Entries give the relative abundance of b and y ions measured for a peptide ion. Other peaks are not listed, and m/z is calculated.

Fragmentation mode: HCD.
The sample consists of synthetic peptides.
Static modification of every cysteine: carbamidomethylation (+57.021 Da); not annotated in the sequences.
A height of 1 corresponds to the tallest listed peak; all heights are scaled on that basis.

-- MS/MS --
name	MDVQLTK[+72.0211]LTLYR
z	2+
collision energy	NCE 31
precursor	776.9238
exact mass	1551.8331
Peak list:
175.119 (1.000) [y_1], 247.075 (0.307) [b_2], 338.182 (0.188) [y_2], 346.143 (0.406) [b_3], 451.266 (0.105) [y_3]
474.202 (0.177) [b_4], 552.314 (0.120) [y_4], 587.286 (0.060) [b_5], 665.398 (0.376) [y_5], 688.333 (0.087) [b_6]
689.868 (0.148) [b_11 2+], 865.514 (0.145) [y_6], 888.450 (0.038) [b_7], 966.562 (0.946) [y_7], 1079.646 (0.252) [y_8]
1207.704 (0.137) [y_9]

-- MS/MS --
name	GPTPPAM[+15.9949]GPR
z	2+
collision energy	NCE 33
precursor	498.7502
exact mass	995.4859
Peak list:
155.081 (0.303) [b_2], 175.119 (0.121) [y_1], 256.129 (0.145) [b_3], 272.172 (0.053) [y_2], 322.663 (0.210) [y_6 2+]
329.193 (0.043) [y_3], 371.189 (1.000) [y_7 2+], 476.229 (0.021) [y_4], 547.266 (0.084) [y_5], 644.318 (0.476) [y_6]
741.371 (0.545) [y_7], 842.419 (0.128) [y_8]

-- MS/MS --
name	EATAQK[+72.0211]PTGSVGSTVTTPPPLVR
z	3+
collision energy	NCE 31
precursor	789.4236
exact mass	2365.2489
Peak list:
175.119 (0.119) [y_1], 201.087 (0.039) [b_2], 274.187 (0.021) [y_2], 291.192 (0.067) [y_5 2+], 302.135 (0.036) [b_3]
339.719 (0.217) [y_6 2+], 351.177 (0.022) [b_6 2+], 373.172 (0.053) [b_4], 387.271 (0.005) [y_3], 390.242 (0.020) [y_7 2+]
484.324 (0.043) [y_4], 501.230 (0.109) [b_5], 522.254 (0.009) [b_10 2+], 571.788 (0.031) [b_11 2+], 581.377 (0.074) [y_5]
600.299 (0.016) [b_12 2+], 643.815 (0.026) [b_13 2+], 678.430 (1.000) [y_6], 701.346 (0.168) [b_6], 779.477 (0.160) [y_7]
794.397 (0.019) [b_16 2+], 798.399 (0.006) [b_7], 833.462 (0.031) [y_17 2+], 880.525 (0.476) [y_8], 899.447 (0.019) [b_8]
979.594 (0.104) [y_9], 990.500 (0.005) [b_20 2+], 1043.500 (0.052) [b_10], 1080.641 (0.034) [y_10], 1096.576 (0.002) [b_22 2+]
1142.569 (0.011) [b_11], 1199.590 (0.012) [b_12], 1224.695 (0.023) [y_12], 1286.622 (0.008) [b_13], 1323.763 (0.003) [y_13]
1387.670 (0.005) [b_14], 1467.817 (0.002) [y_15]

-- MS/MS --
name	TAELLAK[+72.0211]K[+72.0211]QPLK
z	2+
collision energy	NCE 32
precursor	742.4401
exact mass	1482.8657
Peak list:
147.113 (1.000) [y_1], 173.092 (0.613) [b_2], 260.197 (0.206) [y_2], 302.135 (0.710) [b_3], 357.250 (0.429) [y_3]
400.232 (0.175) [b_7 2+], 415.219 (0.512) [b_4], 443.274 (0.022) [y_6 2+], 485.308 (0.191) [y_4], 528.303 (0.092) [b_5]
535.334 (0.060) [y_8 2+], 599.340 (0.046) [b_6], 685.424 (0.233) [y_5], 799.456 (0.084) [b_7], 885.540 (0.029) [y_6]
956.578 (0.296) [y_7], 1069.662 (0.042) [y_8], 1182.746 (0.027) [y_9], 1311.788 (0.016) [y_10]

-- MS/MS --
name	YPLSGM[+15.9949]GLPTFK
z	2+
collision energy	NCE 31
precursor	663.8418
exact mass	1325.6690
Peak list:
147.113 (0.565) [y_1], 261.123 (0.464) [b_2], 294.181 (0.359) [y_2], 374.207 (0.102) [b_3], 395.229 (0.143) [y_3]
405.215 (0.099) [y_7 2+], 461.239 (0.102) [b_4], 492.282 (0.807) [y_4], 518.261 (0.201) [b_5], 533.784 (0.083) [y_10 2+]
582.310 (1.000) [y_11 2+], 605.366 (0.085) [y_5], 662.387 (0.171) [y_6], 665.296 (0.048) [b_6], 722.318 (0.151) [b_7]
809.423 (0.060) [y_7], 835.402 (0.060) [b_8], 866.444 (0.159) [y_8], 953.476 (0.690) [y_9], 1033.502 (0.047) [b_10]
1066.560 (0.347) [y_10], 1163.613 (0.102) [y_11]

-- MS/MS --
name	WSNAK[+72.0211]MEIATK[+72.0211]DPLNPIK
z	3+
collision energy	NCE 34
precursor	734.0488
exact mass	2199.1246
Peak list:
147.113 (0.236) [y_1], 260.197 (0.144) [y_2], 274.119 (0.077) [b_2], 330.161 (0.093) [b_5 2+], 357.250 (0.446) [y_3]
459.199 (0.066) [b_4], 471.293 (0.201) [y_4], 659.315 (0.228) [b_5], 681.429 (1.000) [y_6], 790.355 (0.110) [b_6]
796.456 (0.387) [y_7], 919.398 (0.206) [b_7], 996.572 (0.218) [y_8], 1097.620 (0.269) [y_9], 1168.657 (0.180) [y_10]

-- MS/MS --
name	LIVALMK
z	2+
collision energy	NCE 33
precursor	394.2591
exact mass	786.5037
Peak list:
147.113 (0.617) [y_1], 227.175 (0.267) [b_2], 278.153 (1.000) [y_2], 326.244 (0.023) [b_3], 391.237 (0.396) [y_3]
397.281 (0.072) [b_4], 462.274 (0.482) [y_4], 561.343 (0.904) [y_5], 674.427 (0.210) [y_6]

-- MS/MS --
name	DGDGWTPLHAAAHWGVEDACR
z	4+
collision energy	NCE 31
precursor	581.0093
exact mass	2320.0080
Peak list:
173.056 (1.000) [b_2], 175.119 (0.404) [y_1], 288.083 (0.266) [b_3], 345.104 (0.047) [b_4], 406.187 (0.343) [y_3]
496.716 (0.045) [y_8 2+], 521.214 (0.148) [y_4], 531.183 (0.132) [b_5], 563.935 (0.329) [y_15 3+], 565.246 (0.108) [y_9 2+]
597.618 (0.313) [y_16 3+], 650.256 (0.180) [y_5], 671.802 (0.430) [y_12 2+], 678.651 (0.165) [y_18 3+], 716.994 (0.224) [y_19 3+]
740.331 (0.359) [y_13 2+], 749.325 (0.074) [y_6], 796.873 (0.125) [y_14 2+], 806.346 (0.461) [y_7], 845.399 (0.368) [y_15 2+]
895.923 (0.314) [y_16 2+], 992.425 (0.175) [y_8], 1121.501 (0.020) [b_11], 1129.484 (0.131) [y_9], 1200.521 (0.018) [y_10]
1271.559 (0.075) [y_11]

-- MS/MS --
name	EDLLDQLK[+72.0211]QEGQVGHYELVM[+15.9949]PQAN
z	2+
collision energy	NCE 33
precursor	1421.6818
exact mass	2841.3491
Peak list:
133.061 (0.100) [y_1], 245.077 (0.282) [b_2], 358.161 (0.273) [b_3], 429.209 (1.000) [y_4], 576.245 (0.233) [y_5]
714.330 (0.156) [b_6]

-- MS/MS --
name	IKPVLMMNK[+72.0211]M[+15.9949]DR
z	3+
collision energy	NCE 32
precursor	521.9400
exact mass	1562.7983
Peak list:
175.119 (1.000) [y_1], 219.094 (0.026) [y_3 2+], 242.186 (0.264) [b_2], 290.146 (0.336) [y_2], 319.152 (0.388) [y_4 2+]
339.239 (0.012) [b_3], 341.720 (0.036) [b_6 2+], 437.181 (0.605) [y_3], 438.307 (0.221) [b_4], 441.694 (0.028) [y_6 2+]
551.392 (0.168) [b_5], 563.756 (0.015) [y_8 2+], 637.297 (0.716) [y_4], 661.817 (0.182) [y_10 2+], 682.432 (0.264) [b_6]
725.864 (0.041) [y_11 2+], 751.340 (0.958) [y_5], 813.473 (0.075) [b_7], 882.381 (0.520) [y_6], 1013.421 (0.219) [y_7]
1126.505 (0.310) [y_8]

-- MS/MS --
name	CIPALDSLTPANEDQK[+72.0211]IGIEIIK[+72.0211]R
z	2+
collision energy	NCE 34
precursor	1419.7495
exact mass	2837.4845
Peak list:
175.119 (0.341) [y_1], 375.235 (0.235) [y_2], 488.319 (0.183) [y_3], 601.403 (0.282) [y_4], 730.446 (0.331) [y_5]
843.530 (0.077) [y_6], 900.551 (0.788) [y_7], 1013.635 (0.342) [y_8], 1213.751 (0.159) [y_9], 1341.810 (0.264) [y_10]
1456.837 (0.119) [y_11], 1585.880 (0.099) [y_12], 1699.922 (0.124) [y_13], 1868.012 (1.000) [y_15], 1969.060 (0.183) [y_16]

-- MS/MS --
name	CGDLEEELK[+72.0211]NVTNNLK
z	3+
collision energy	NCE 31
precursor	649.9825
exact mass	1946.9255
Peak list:
147.113 (0.254) [y_1], 260.197 (0.016) [y_2], 374.240 (0.150) [y_3], 488.283 (0.548) [y_4], 589.330 (0.866) [y_5]
688.399 (0.353) [y_6], 802.442 (1.000) [y_7], 1002.558 (0.211) [y_8], 1115.642 (0.064) [y_9], 1373.727 (0.052) [y_11]

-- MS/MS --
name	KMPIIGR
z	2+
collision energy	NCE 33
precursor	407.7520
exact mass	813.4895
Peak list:
175.119 (0.163) [y_1], 232.140 (0.044) [y_2], 260.143 (0.045) [b_2], 278.184 (0.135) [y_5 2+], 345.224 (0.185) [y_3]
458.309 (0.125) [y_4], 555.361 (1.000) [y_5], 686.402 (0.144) [y_6]

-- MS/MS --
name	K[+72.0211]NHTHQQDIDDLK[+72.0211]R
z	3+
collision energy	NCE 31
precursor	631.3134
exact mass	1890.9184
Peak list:
175.119 (0.554) [y_1], 302.177 (0.008) [y_4 2+], 315.166 (0.302) [b_2], 345.670 (0.068) [b_5 2+], 375.235 (0.182) [y_2]
409.699 (0.430) [b_6 2+], 452.225 (0.096) [b_3], 473.728 (0.298) [b_7 2+], 488.319 (0.385) [y_3], 531.242 (0.684) [b_8 2+]
537.775 (0.004) [y_8 2+], 553.273 (0.067) [b_4], 587.784 (0.092) [b_9 2+], 603.346 (0.442) [y_4], 645.297 (0.061) [b_10 2+]
670.334 (0.110) [y_10 2+], 690.332 (0.348) [b_5], 702.811 (0.182) [b_11 2+], 718.373 (1.000) [y_5], 720.857 (0.031) [y_11 2+]
759.353 (0.042) [b_12 2+], 789.387 (0.214) [y_12 2+], 818.390 (0.094) [b_6], 831.457 (0.446) [y_6], 846.408 (0.054) [y_13 2+]
859.411 (0.023) [b_13 2+], 946.484 (0.498) [y_7], 1061.476 (0.078) [b_8], 1074.543 (0.175) [y_8], 1202.601 (0.035) [y_9]
1289.587 (0.011) [b_10]